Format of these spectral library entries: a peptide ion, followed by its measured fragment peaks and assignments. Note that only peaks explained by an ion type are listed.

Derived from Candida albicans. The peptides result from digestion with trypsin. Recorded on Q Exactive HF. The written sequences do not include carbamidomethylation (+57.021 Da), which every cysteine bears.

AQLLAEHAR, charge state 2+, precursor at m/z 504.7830
172.108 4 a2+
175.119 8 y1+
183.076 27 b2-NH3+
199.181 7 LL-CO internal
200.103 82 b2+
227.176 3 LL internal
246.156 5 y2+
292.151 6 y5++
296.160 5 b3-NH3+
313.187 28 b3+
348.693 5 y6++
383.215 20 y3+
405.235 15 y7++
409.245 3 b4-NH3+
460.259 11 y8-H2O++
460.753 9 y8-NH3++
512.257 20 y4+
566.267 3 y5-NH3+
583.294 81 y5+
696.378 80 y6+
792.438 3 y7-NH3+
809.461 100 y7+
920.494 6 y8-NH3+
Match confidence: 99%

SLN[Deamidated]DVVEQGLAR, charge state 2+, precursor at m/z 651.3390
173.128 92 a2+
175.119 8 y1+
201.123 24 b2+
231.061 10 N[Deamidated]D internal
246.156 5 y2+
330.129 16 N[Deamidated]DV internal
413.166 8 b4-H2O+
416.261 15 y4+
429.197 5 N[Deamidated]DVV internal
431.177 8 b4+
512.234 7 b5-H2O+
544.319 19 y5+
673.362 56 y6+
772.429 70 y7+
871.497 34 y8+
986.528 10 y9+
1101.551 100 y10+
Match confidence: 99%

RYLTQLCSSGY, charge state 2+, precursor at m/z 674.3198
133.043 23 imm C(cam)
136.075 65 imm Y
182.081 91 y1+
239.102 84 y2+
248.069 13 CS internal
326.134 27 y3+
388.227 15 b6++
405.260 17 a3+
413.167 13 y4+
433.255 22 b3+
573.196 16 y5+
662.360 100 b5+
747.448 49 a6+
775.442 90 b6+
907.476 21 a7+
935.475 58 b7+
994.511 23 a8+
1022.506 23 b8+
1081.550 24 a9+
1109.538 42 b9+
1138.566 14 a10+
1166.559 47 b10+
Match confidence: 99%

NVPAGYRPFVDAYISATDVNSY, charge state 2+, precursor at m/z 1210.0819
186.124 85 a2+
202.082 43 NS internal
214.118 52 b2+
269.113 21 y2+
365.145 33 y3-H2O+
366.129 19 y3-NH3+
375.151 28 SATD internal
383.155 37 y3+
725.857 21 b13++
758.394 26 b7+
856.366 22 y8+
1103.519 29 y20++
1216.607 39 b11+
1287.645 21 b12+
1288.647 23 b12+ iso1
1450.709 53 b13+
1535.802 34 a14+
1563.792 100 b14+
1650.828 29 b15+
1651.828 33 b15+ iso1
1721.858 32 b16+
1722.863 38 b16+ iso1
1937.937 38 b18+
Match confidence: 99%